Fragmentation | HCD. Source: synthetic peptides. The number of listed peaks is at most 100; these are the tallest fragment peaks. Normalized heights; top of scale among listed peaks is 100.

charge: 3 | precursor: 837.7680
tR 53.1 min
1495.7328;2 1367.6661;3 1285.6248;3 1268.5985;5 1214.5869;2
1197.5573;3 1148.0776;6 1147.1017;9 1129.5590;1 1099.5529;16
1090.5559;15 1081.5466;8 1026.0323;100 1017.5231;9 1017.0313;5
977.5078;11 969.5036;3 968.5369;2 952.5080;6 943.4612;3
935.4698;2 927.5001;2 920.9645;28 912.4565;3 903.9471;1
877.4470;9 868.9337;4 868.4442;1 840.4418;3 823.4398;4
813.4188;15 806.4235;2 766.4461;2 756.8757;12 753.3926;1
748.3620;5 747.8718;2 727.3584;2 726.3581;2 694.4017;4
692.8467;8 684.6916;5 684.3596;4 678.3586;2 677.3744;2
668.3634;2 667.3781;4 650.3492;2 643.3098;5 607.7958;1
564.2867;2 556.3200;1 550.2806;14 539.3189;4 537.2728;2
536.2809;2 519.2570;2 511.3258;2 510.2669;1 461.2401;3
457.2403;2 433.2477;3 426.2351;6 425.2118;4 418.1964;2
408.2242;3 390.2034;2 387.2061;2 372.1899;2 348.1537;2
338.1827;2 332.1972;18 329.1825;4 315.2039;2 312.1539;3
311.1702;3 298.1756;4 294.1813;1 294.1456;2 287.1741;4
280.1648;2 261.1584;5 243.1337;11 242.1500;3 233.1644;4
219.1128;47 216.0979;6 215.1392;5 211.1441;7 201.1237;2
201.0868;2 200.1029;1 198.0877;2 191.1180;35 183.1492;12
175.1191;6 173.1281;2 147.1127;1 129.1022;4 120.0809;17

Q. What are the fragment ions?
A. 175.1191 [y1 +R], 338.1827 [y2 +Y], 425.2118 [y3 +S], 694.4017 [y5 +IR], 823.4398 [y6 +E], 1099.5529 [y8 +FE], 550.2806 [y8(2+)], 1214.5869 [y9 +D], 607.7958 [y9(2+)], 1285.6248 [y10 +A], 643.3098 [y10(2+)], 692.8467 [y11(2+) +V], 756.8757 [y12(2+) +Q], 813.4188 [y13(2+) +L], 877.4470 [y14(2+) +Q], 920.9645 [y15(2+) +S], 977.5078 [y16(2+) +L], 1026.0323 [y17(2+) +P], 1090.5559 [y18(2+) +E], 1147.1017 [y19(2+) +L], 219.1128 [b2 +AF], 332.1972 [b3 +L], 461.2401 [b4 +E], 564.2867 [y4-NH3], 677.3744 [y5-NH3], 806.4235 [y6-NH3], 1081.5466 [y8-H2O], 1197.5573 [y9-NH3], 1268.5985 [y10-NH3], 1367.6661 [y11-NH3], 747.8718 [y12-H2O(2+)], 748.3620 [y12-NH3(2+)], 868.9337 [y14-NH3(2+)], 912.4565 [y15-NH3(2+)], 1017.0313 [y17-H2O(2+)], 1017.5231 [y17-NH3(2+)], 191.1180 [a2], 433.2477 [a4], 173.1281 [internal LS-CO], 183.1492 [internal PL-CO], 198.0877 [internal SQ-H2O], 201.1237 [internal LS], 211.1441 [internal PL], 215.1392 [internal LE-CO], 216.0979 [internal SQ], 233.1644 [internal FL-CO], 242.1500 [internal QL], 243.1337 [internal LE], 261.1584 [internal FL], 280.1648 [internal PLS-H2O], 298.1756 [internal PLS], 311.1702 [internal LSQ-H2O], 329.1825 [internal LSQ], 372.1899 [internal FLE-H2O], 390.2034 [internal FLE], 426.2351 [internal PLSQ], 457.2403 [internal SQLQ], 539.3189 [internal PLSQL], 667.3781 [internal PLSQLQ], 120.0809 [imm. F]

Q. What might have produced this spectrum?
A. AFLEPLSQLQVADFEEIRSYR (secure)